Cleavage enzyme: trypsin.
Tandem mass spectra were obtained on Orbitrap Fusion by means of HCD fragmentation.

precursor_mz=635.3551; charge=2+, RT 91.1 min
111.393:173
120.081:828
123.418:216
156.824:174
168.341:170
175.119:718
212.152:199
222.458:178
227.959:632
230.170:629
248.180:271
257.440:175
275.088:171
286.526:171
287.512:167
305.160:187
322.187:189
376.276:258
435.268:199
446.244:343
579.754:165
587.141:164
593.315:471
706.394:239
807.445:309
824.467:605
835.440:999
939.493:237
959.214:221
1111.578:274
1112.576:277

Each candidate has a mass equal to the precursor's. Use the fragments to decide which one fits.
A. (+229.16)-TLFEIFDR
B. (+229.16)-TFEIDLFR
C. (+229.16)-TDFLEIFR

C
Matched fragment ions of the b and y series: 2 for A, 5 for B and 9 for C.

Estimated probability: 99%
Matched peaks: 175.119: y1, 322.187: y2, 435.268: y3, 824.467: y6, 939.493: y7, 446.244: b2, 593.315: b3, 706.394: b4, 835.440: b5, 305.160: y2-17, 807.445: y6-17, 120.081: imm. F, 230.170: cleaved tag